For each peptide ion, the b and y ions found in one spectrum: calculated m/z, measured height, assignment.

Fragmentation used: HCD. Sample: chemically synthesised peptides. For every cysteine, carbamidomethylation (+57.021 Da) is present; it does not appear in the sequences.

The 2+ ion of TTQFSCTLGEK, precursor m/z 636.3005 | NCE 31
[147.113, 3184] <y1>
[203.103, 3892] <b2>
[276.155, 1840] <y2>
[331.161, 1302] <b3>
[333.177, 3674] <y3>
[354.173, 616] <y6²⁺>
[397.689, 291] <y7²⁺>
[446.261, 1871] <y4>
[478.230, 639] <b4>
[535.253, 397] <y9²⁺>
[547.309, 2137] <y5>
[565.262, 250] <b5>
[585.777, 32] <y10²⁺>
[707.339, 3235] <y6>
[794.371, 7749] <y7>
[826.340, 31] <b7>
[939.424, 30] <b8>
[941.440, 10000] <y8>
[1069.498, 3169] <y9>
[1125.488, 223] <b10>
[1170.546, 217] <y10>

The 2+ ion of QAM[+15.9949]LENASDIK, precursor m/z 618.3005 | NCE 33
[147.113, 6108] <y1>
[200.103, 1917] <b2>
[260.197, 10000] <y2>
[347.138, 1186] <b3>
[375.224, 1714] <y3>
[460.222, 365] <b4>
[462.256, 2996] <y4>
[518.753, 417] <y9²⁺>
[533.293, 2629] <y5>
[647.336, 6953] <y6>
[776.378, 8755] <y7>
[889.463, 7295] <y8>
[1036.498, 3088] <y9>
[1107.535, 928] <y10>

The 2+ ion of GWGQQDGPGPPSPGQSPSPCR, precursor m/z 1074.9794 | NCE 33
[175.119, 1858] <y1>
[244.108, 2949] <b2>
[432.202, 2668] <y3>
[616.287, 5142] <y5>
[633.798, 3088] <y12²⁺>
[672.274, 579] <b6>
[703.319, 3521] <y6>
[710.836, 1147] <y14²⁺>
[739.346, 1534] <y15²⁺>
[831.378, 698] <y7>
[883.369, 1144] <b9>
[888.399, 740] <y8>
[985.452, 10000] <y9>
[1072.484, 1759] <y10>
[1169.537, 4541] <y11>
[1266.590, 8018] <y12>
[1323.611, 2102] <y13>
[1420.664, 4612] <y14>
[1477.685, 5913] <y15>
[1592.712, 2042] <y16>

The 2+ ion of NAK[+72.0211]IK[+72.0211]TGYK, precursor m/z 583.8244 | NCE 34
[147.113, 1755] <y1>
[186.087, 1685] <b2>
[310.176, 737] <y2>
[367.198, 1968] <y3>
[386.203, 5410] <b3>
[391.226, 171] <y6²⁺>
[468.245, 4622] <y4>
[491.284, 1361] <y7²⁺>
[499.287, 251] <b4>
[526.803, 358] <y8²⁺>
[668.361, 6699] <y5>
[781.445, 10000] <y6>
[981.562, 5444] <y7>
[1052.599, 537] <y8>

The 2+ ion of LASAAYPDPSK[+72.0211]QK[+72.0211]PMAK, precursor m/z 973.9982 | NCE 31
[147.113, 13] <y1>
[185.128, 77] <b2>
[218.150, 88] <y2>
[272.160, 147] <b3>
[343.198, 228] <b4>
[349.190, 34] <y3>
[414.235, 289] <b5>
[446.243, 348] <y4>
[531.287, 120] <y8²⁺>
[577.298, 32] <b6>
[579.813, 189] <y9²⁺>
[646.359, 181] <y5>
[674.351, 7] <b7>
[685.853, 135] <y11²⁺>
[767.385, 161] <y12²⁺>
[774.418, 55] <y6>
[789.378, 10] <b8>
[838.422, 8] <y14²⁺>
[886.430, 12] <b9>
[974.534, 10000] <y7>
[1061.566, 27] <y8>
[1158.619, 573] <y9>
[1273.646, 36] <y10>
[1370.698, 755] <y11>
[1533.762, 107] <y12>

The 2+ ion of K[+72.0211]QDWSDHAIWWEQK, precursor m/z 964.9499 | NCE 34
[147.113, 4482] <y1>
[275.171, 5166] <y2>
[329.182, 7856] <b2>
[404.214, 3625] <y3>
[444.209, 7915] <b3>
[520.725, 854] <b8²⁺>
[590.293, 7231] <y4>
[743.349, 1182] <y11²⁺>
[776.373, 7993] <y5>
[832.347, 586] <b6>
[889.457, 3044] <y6>
[960.494, 2137] <y7>
[969.406, 4023] <b7>
[1040.443, 10000] <b8>
[1097.553, 3145] <y8>
[1153.527, 9580] <b9>
[1212.580, 889] <y9>
[1299.612, 2390] <y10>
[1339.607, 4219] <b10>
[1485.691, 715] <y11>
[1525.686, 2477] <b11>
[1600.718, 2135] <y12>
[1654.729, 1506] <b12>

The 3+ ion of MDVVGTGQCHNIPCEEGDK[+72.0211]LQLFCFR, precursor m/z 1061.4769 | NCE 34
[175.119, 4058] <y1>
[247.075, 10000] <b2>
[322.187, 1483] <y2>
[346.143, 7300] <b3>
[445.212, 508] <b4>
[1355.678, 1323] <y10>
[1504.656, 668] <b25²⁺>
[2097.973, 585] <y16>

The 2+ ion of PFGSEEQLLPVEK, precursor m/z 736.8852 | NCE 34
[147.113, 841] <y1>
[245.128, 1736] <b2>
[276.155, 2087] <y2>
[302.150, 1076] <b3>
[375.224, 438] <y3>
[389.182, 692] <b4>
[472.277, 10000] <y4>
[518.225, 684] <b5>
[585.361, 1647] <y5>
[647.267, 899] <b6>
[698.445, 667] <y6>
[775.326, 1153] <b7>
[826.503, 550] <y7>
[888.410, 1709] <b8>
[955.546, 689] <y8>
[1001.494, 945] <b9>
[1084.589, 446] <y9>
[1098.547, 129] <b10>
[1171.620, 440] <y10>
[1228.642, 2496] <y11>
[1375.710, 1328] <y12>